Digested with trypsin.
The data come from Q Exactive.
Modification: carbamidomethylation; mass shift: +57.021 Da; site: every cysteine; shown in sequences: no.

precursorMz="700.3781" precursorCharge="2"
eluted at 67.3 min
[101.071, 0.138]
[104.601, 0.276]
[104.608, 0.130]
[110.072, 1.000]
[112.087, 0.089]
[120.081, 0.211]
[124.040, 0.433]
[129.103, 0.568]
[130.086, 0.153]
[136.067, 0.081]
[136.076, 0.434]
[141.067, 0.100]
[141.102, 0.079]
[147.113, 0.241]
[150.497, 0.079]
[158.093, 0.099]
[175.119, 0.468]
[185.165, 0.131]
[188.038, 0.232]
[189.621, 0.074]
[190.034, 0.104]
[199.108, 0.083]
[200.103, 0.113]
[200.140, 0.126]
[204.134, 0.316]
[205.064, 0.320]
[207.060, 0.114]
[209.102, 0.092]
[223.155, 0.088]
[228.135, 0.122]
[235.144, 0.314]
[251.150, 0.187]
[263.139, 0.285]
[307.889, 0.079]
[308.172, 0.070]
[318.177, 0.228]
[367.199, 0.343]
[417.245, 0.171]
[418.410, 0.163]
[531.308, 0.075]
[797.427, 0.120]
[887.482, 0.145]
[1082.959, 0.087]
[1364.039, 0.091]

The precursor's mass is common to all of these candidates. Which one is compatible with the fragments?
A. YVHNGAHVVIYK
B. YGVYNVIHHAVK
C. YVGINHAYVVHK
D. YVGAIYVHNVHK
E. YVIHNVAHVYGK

Choice E (YVIHNVAHVYGK).

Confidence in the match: 0.99
Explained peaks: {"immonium H": 110.072, "y1-H2O": 129.103, "immonium Y": 136.076, "y3": 367.199, "y2": 204.134, "a2": 235.144, "b2": 263.139, "y1": 147.113, "y1-NH3": 130.086, "y8": 887.482, "b7": 797.427, "VAH internal": 308.172}